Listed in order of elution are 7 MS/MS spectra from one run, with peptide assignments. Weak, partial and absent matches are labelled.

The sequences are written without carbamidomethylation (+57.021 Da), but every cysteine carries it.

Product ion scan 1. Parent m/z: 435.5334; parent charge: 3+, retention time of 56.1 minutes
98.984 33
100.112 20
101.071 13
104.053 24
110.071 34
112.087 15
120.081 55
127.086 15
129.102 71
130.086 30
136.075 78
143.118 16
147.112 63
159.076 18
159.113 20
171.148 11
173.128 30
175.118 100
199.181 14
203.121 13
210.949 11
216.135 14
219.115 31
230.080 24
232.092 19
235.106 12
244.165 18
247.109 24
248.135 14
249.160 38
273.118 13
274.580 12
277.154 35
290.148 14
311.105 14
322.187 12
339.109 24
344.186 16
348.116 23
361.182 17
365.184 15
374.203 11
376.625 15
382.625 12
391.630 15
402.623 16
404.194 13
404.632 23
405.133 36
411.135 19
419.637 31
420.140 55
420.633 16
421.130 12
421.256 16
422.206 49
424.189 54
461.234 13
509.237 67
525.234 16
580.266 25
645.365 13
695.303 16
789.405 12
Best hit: LYM(ox)VSDASGSMK
Conf.: 99%
Also possible: none
Mods: oxidation on M3; Chemical formula: C54H89N13O20S2; Bonds covered: 7 of 11; From protein: Scinderin (Scin, Q60604)
Peak labels:
147.112: y1
365.184: y3
422.206: y4
509.237: y5
695.303: y7
277.154: b2
424.189: b3
129.102: y1-18
130.086: y1-17
404.194: y4-18
249.160: a2
232.092: SGS internal
104.053: imm. M
136.075: imm. Y

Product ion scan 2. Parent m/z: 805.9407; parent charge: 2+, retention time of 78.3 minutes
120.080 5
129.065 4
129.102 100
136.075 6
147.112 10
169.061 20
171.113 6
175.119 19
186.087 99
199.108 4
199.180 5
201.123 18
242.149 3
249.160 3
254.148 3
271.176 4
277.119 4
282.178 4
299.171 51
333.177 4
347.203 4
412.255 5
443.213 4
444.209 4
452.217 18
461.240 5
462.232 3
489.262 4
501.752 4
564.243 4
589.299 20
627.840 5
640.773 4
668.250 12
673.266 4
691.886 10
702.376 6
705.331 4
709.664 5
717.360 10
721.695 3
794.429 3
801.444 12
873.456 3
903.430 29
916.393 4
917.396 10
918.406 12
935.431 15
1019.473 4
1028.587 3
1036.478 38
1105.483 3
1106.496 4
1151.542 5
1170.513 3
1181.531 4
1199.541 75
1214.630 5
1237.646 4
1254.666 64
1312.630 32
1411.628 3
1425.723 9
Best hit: DLKPENIVLQQGEK
Conf.: 99%
Also possible: none
Mods: none; Chemical formula: C70H119N19O24; Bonds covered: 9 of 13; From protein: Inhibitor of nuclear factor kappa-B kinase subunit beta (Ikbkb, O88351)
Peak labels:
147.112: y1
333.177: y3
461.240: y4
589.299: y5
702.376: y6
801.444: y7
1028.587: y9
1254.666: y11
627.840: y11(2+)
691.886: y12(2+)
129.102: y1-18
444.209: y4-17
1237.646: y11-17
201.123: a2

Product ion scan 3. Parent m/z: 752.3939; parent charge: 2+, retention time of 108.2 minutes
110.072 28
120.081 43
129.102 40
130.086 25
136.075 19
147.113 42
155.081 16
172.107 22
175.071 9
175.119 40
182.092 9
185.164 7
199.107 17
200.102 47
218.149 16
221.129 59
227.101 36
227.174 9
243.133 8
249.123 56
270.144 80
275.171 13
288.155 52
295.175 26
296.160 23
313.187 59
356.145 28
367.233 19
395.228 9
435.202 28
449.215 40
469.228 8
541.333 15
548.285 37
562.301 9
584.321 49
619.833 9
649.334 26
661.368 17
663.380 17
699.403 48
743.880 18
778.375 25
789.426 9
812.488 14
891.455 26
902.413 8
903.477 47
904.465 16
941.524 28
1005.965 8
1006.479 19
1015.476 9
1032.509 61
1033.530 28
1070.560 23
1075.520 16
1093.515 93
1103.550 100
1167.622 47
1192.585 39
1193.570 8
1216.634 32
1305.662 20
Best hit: SSLLAENQILMER
Conf.: 99%
Also possible: none
Mods: none; Chemical formula: C63H110N18O22S; Bonds covered: 10 of 12; From protein: Protein Hook homolog 3 (Hook3, Q8BUK6)
Peak labels:
175.119: y1
435.202: y3
548.285: y4
661.368: y5
789.426: y6
903.477: y7
1032.509: y8
1103.550: y9
1216.634: y10
175.071: b2
288.155: b3
270.144: b3-18
743.880: precursor-17(2+)

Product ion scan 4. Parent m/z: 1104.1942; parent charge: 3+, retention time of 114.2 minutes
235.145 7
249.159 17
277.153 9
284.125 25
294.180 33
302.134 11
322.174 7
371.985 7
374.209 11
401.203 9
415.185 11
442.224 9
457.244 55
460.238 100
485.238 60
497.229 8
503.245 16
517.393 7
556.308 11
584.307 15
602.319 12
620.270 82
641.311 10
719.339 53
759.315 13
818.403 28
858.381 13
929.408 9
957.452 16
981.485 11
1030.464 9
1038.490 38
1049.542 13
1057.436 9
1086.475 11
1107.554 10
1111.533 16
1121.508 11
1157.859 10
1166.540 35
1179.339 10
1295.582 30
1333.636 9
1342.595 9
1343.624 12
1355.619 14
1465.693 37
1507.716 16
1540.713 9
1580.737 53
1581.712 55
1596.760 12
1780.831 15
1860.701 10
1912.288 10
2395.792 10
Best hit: EPLYVGVDDDKEVATVDGLEQGYVVCPSEK
Conf.: 90%
Also possible: none
Mods: only the fixed ones; Chemical formula: C144H224N34O53S; Bonds covered: 13 of 29; From protein: ATP-dependent RNA helicase DDX18 (Ddx18, Q8K363)
Peak labels:
460.238: y4
620.270: y5
719.339: y6
818.403: y7
981.485: y8
1038.490: y9
1166.540: y10
1295.582: y11
1465.693: y13
1580.737: y14
1780.831: y16
503.245: b4
602.319: b5
442.224: y4-18
322.174: b3-18
485.238: b4-18
584.307: b5-18
1342.595: b12-18
1343.624: b12-17
249.159: LY-28 internal
277.153: LY internal
374.209: PLY internal
401.203: EVAT internal

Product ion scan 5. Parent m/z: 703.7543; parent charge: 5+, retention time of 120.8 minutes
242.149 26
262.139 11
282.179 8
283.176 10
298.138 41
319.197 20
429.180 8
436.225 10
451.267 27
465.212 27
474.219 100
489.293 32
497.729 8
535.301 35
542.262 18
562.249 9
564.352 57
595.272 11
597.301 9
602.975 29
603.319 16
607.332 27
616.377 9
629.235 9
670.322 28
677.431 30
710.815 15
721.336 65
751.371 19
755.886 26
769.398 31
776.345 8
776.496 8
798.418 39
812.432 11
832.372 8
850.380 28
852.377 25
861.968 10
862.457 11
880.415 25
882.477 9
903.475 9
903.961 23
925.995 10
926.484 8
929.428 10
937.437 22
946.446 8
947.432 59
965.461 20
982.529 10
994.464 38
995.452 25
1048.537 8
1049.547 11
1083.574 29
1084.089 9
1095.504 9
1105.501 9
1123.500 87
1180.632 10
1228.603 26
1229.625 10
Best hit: AQVHVSEEGGEPEAMLQVLGPKPALPEGTEDTAK
Conf.: 99%
Also possible: none
Mods: none; Chemical formula: C151H244N40O54S; Bonds covered: 19 of 33; From protein: Gelsolin (Gsn, P13020)
Peak labels:
319.197: y3
721.336: y7
850.380: y8
947.432: y9
474.219: y9(2+)
1228.603: y12
755.886: y15(2+)
812.432: y16(2+)
861.968: y17(2+)
925.995: y18(2+)
982.529: y19(2+)
1083.574: y21(2+)
436.225: b4
535.301: b5
751.371: b7
880.415: b8
937.437: b9
994.464: b10
497.729: b10(2+)
1123.500: b11
562.249: b11(2+)
710.815: b14(2+)
776.345: b15(2+)
946.446: b18(2+)
832.372: y8-18
929.428: y9-18
465.212: y9-18(2+)
1105.501: b11-18
1095.504: a11
242.149: LQ internal
282.179: PAL internal
283.176: GPK internal
298.138: PEA internal
429.180: PEAM internal
542.262: PEAML internal
629.235: PEGTED internal
670.322: PEAMLQ internal

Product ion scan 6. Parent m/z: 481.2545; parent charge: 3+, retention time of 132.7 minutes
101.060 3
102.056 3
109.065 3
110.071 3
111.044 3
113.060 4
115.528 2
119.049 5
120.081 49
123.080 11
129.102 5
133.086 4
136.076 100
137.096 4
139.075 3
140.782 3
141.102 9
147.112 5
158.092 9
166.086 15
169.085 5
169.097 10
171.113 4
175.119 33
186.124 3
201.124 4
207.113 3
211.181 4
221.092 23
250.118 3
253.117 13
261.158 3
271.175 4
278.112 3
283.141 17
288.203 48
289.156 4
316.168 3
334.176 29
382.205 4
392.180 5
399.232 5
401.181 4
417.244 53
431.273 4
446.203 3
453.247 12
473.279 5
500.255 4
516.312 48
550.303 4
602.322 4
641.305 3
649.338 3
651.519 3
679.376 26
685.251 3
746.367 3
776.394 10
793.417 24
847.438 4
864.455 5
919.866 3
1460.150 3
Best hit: YGLFPANYVELR
Conf.: 99%
Also possible: none
Mods: none; Chemical formula: C69H100N16O18; Bonds covered: 9 of 11; From protein: Src substrate cortactin (Cttn, Q60598)
Peak labels:
175.119: y1
288.203: y2
417.244: y3
516.312: y4
679.376: y5
793.417: y6
864.455: y7
221.092: b2
334.176: b3
649.338: b6
158.092: y1-17
271.175: y2-17
399.232: y3-18
776.394: y6-17
847.438: y7-17
316.168: b3-18
141.102: PA-28 internal
169.097: PA internal
171.113: GL internal
250.118: NY-28 internal
261.158: LF internal
278.112: NY internal
283.141: PAN internal
392.180: YVE internal
446.203: PANY internal
102.056: imm. E
120.081: imm. F
136.076: imm. Y

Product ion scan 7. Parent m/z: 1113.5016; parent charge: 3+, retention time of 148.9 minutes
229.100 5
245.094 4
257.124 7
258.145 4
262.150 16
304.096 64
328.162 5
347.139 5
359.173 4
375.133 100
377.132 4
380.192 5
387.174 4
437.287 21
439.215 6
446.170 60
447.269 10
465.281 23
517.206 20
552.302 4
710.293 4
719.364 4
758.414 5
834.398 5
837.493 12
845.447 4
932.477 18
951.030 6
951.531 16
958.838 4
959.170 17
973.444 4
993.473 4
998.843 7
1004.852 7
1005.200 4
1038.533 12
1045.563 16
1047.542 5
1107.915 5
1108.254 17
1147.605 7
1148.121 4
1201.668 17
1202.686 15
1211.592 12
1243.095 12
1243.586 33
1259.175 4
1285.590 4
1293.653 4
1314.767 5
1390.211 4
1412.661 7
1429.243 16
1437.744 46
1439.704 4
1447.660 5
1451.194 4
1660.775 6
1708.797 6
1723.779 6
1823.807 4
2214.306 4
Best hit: (ac)-M(ox)NAAASSYPMASLYVGDLHSDVTEAM(ox)LYEK
Conf.: 80%
Also possible: (ac)-M(ox)NAAASSYPM(ox)ASLYVGDLHSDVTEAMLYEK (10%)
The site of the modification is ambiguous.
From protein: Polyadenylate-binding protein (Pabpc4, Q6PHQ9)
Peak labels (best match):
439.215: y3
552.302: y4
1723.779: y15
1243.095: y22(2+)
304.096: b2
375.133: b3
446.170: b4
517.206: b5
258.145: y2-18
347.139: a3
257.124: NAA internal
328.162: NAAA internal
1243.586: y22(2+) M+1

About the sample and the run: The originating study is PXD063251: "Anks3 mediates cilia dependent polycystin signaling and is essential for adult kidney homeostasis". Sample organism: Mus musculus. Recorded for this sample: strain: Pkd1 flox/flox; Pax8rtTA; TetOCre; material: primary kidney cell culture; extract: anti-Anks3 immunoprecipitate, 75 kDa gel band. enzyme=trypsin. Acquisition instrument: Q Exactive Plus.